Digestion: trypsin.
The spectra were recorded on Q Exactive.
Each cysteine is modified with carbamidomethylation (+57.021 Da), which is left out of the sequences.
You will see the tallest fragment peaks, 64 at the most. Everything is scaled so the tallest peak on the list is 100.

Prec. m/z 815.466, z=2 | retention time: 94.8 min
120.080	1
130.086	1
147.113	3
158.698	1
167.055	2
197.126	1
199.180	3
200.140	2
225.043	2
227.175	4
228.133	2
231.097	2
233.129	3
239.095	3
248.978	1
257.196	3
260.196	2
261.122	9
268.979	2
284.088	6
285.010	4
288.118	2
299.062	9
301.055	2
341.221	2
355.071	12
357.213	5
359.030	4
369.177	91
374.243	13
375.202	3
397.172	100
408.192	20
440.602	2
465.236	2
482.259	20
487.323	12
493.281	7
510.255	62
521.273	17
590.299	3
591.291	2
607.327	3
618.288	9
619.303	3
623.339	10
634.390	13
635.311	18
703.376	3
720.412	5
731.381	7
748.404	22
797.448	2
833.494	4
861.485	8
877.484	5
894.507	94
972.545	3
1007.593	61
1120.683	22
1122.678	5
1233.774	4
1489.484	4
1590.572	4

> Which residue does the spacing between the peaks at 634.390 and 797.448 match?
The difference is 163.058, which corresponds to tyrosine (Y), residue mass 163.063.

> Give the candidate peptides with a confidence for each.
(pyro)-QGDLLILPYFLNIK
P(correct): 0.99

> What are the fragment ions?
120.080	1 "immonium F"
130.086	1 "y1-NH3"
147.113	3 "y1"
158.698	1 "?"
167.055	2 "?"
197.126	1 "?"
199.180	3 "LL-CO internal"
200.140	2 "LN-CO internal"
225.043	2 "?"
227.175	4 "LL internal"
228.133	2 "LN internal"
231.097	2 "?"
233.129	3 "PY-CO internal"
239.095	3 "?"
248.978	1 "?"
257.196	3 "?"
260.196	2 "y2"
261.122	9 "PY internal"
268.979	2 "?"
284.088	6 "b3"
285.010	4 "?"
288.118	2 "?"
299.062	9 "?"
301.055	2 "?"
341.221	2 "LNI internal"
355.071	12 "?"
357.213	5 "y3-NH3"
359.030	4 "?"
369.177	91 "a4"
374.243	13 "y3"
375.202	3 "FLN internal"
397.172	100 "b4"
408.192	20 "PYF internal"
440.602	2 "?"
465.236	2 "?"
482.259	20 "a5"
487.323	12 "y4"
493.281	7 "?"
510.255	62 "b5"
521.273	17 "LPYF internal"
590.299	3 "?"
591.291	2 "?"
607.327	3 "?"
618.288	9 "?"
619.303	3 "?"
623.339	10 "b6"
634.390	13 "y5"
635.311	18 "?"
703.376	3 "?"
720.412	5 "?"
731.381	7 "?"
748.404	22 "PYFLNI internal"
797.448	2 "y6"
833.494	4 "?"
861.485	8 "?"
877.484	5 "y7-NH3"
894.507	94 "y7"
972.545	3 "?"
1007.593	61 "y8"
1120.683	22 "y9"
1122.678	5 "?"
1233.774	4 "?"
1489.484	4 "?"
1590.572	4 "?"

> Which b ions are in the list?
b3, b4, b5 and b6.

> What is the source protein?
Actin patches distal protein 1 (CAALFM_C301150CA, A0A1D8PJ61), residues 133 to 146.